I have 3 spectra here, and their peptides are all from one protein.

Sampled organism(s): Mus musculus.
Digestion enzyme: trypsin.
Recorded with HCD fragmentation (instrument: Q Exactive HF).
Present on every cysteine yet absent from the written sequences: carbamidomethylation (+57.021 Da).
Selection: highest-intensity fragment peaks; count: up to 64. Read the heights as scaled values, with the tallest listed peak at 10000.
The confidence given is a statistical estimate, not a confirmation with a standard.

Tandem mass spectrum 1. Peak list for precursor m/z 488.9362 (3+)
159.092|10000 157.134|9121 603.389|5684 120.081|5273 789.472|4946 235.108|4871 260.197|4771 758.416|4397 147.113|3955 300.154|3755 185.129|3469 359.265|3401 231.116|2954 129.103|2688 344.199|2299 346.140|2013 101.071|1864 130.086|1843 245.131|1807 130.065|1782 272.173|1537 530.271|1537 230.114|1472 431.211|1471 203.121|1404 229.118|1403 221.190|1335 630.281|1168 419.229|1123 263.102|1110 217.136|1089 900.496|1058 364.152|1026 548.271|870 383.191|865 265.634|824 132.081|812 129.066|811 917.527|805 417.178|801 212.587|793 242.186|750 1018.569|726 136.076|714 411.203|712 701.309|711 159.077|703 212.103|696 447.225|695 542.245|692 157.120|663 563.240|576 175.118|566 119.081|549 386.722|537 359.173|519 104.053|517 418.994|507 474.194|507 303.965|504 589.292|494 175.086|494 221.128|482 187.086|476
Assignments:
- 147.113: y1
- 260.197: y2
- 359.265: y3
- 603.389: y5
- 789.472: y6
- 917.527: y7
- 1018.569: y8
- 185.129: b2
- 300.154: b3
- 447.225: b4
- 548.271: b5
- 129.103: y1-H2O
- 130.086: y1-NH3
- 242.186: y2-H2O
- 386.722: y6-NH3++
- 900.496: y7-NH3
- 157.134: a2
- 419.229: a4
- 203.121: internal MV-CO
- 212.103: internal TQ-H2O
- 217.136: internal LM-CO
- 229.118: internal LD
- 230.114: internal TQ
- 231.116: internal MV
- 235.108: internal DF-CO
- 245.131: internal LM
- 263.102: internal DF
- 344.199: internal LMV
- 346.140: internal DFT-H2O
- 364.152: internal DFT
- 431.211: internal WLM
- 101.071: imm. Q
- 104.053: imm. M
- 120.081: imm. F
- 159.092: imm. W
Proposed peptide: ALDFTQWLMVLK
Estimated confidence: confident

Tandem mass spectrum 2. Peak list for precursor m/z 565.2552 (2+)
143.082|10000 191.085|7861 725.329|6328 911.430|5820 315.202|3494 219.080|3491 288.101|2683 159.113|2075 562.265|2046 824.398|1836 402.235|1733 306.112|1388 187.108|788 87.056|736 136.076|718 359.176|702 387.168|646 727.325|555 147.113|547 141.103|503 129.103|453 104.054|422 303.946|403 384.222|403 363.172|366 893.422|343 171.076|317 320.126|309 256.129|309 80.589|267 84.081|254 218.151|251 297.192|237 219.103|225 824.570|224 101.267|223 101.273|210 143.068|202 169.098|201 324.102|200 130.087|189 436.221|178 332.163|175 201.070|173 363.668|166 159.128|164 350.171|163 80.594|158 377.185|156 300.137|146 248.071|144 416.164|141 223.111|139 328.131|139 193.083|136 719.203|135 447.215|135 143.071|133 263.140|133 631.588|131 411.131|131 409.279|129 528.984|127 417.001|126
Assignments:
- 147.113: y1
- 218.151: y2
- 315.202: y3
- 402.235: y4
- 562.265: y5
- 725.329: y6
- 363.172: y6++
- 824.398: y7
- 911.430: y8
- 219.080: b2
- 306.112: b3
- 129.103: y1-H2O
- 130.087: y1-NH3
- 297.192: y3-H2O
- 384.222: y4-H2O
- 893.422: y8-H2O
- 447.215: y8-H2O++
- 201.070: b2-H2O
- 288.101: b3-H2O
- 387.168: b4-H2O
- 191.085: a2
- 141.103: internal PA-CO
- 159.113: internal SV-CO
- 169.098: internal PA
- 187.108: internal SV
- 248.071: internal CS
- 256.129: internal SPA
- 263.140: internal VY
- 324.102: internal YC
- 332.163: internal SVY-H2O
- 350.171: internal SVY
- 411.131: internal YCS
- 84.081: imm. K-NH3
- 104.054: imm. M
- 136.076: imm. Y
Proposed peptide: SMSVYCSPAK
Estimated confidence: confident

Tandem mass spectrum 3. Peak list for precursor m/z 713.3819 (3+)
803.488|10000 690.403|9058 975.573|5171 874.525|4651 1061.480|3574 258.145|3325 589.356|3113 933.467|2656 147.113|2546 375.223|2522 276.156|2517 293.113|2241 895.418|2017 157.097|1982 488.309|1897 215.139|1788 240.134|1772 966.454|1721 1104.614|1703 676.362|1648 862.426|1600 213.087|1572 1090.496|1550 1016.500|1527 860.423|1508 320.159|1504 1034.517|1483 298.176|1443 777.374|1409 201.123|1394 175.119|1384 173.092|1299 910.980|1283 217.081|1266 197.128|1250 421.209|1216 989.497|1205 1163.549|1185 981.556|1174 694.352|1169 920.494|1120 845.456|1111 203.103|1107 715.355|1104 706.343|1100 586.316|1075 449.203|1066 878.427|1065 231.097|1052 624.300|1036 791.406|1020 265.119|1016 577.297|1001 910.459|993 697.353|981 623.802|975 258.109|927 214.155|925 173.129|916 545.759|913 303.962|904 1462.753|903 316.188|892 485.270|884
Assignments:
- 147.113: y1
- 276.156: y2
- 375.223: y3
- 488.309: y4
- 589.356: y5
- 690.403: y6
- 803.488: y7
- 874.525: y8
- 975.573: y9
- 1104.614: y10
- 1462.753: y14
- 157.097: b2
- 320.159: b3
- 449.203: b4
- 577.297: b5
- 676.362: b6
- 862.426: b8
- 933.467: b9
- 1034.517: b10
- 1163.549: b11
- 258.145: y2-H2O
- 1016.500: b10-H2O
- 623.802: b12-H2O++
- 624.300: b12-NH3++
- 421.209: a4
- 173.092: internal AT
- 197.128: internal LT-H2O
- 203.103: internal TT
- 213.087: internal TE-H2O
- 215.139: internal LT
- 231.097: internal TE
- 258.109: internal GEA
- 265.119: internal YE-CO
- 293.113: internal YE
- 298.176: internal LTT-H2O
- 316.188: internal LTT
Proposed peptide: GVYEKVGEATETALTTLVEK
Estimated confidence: confident

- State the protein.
  Sarcoplasmic/endoplasmic reticulum calcium ATPase 1 (Atp2a1, Q8R429).

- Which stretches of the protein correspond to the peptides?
  GVYEKVGEATETALTTLVEK (432-451), SMSVYCSPAK (493-502), ALDFTQWLMVLK (961-972).

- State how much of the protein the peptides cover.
  42 of 994 residues (4%).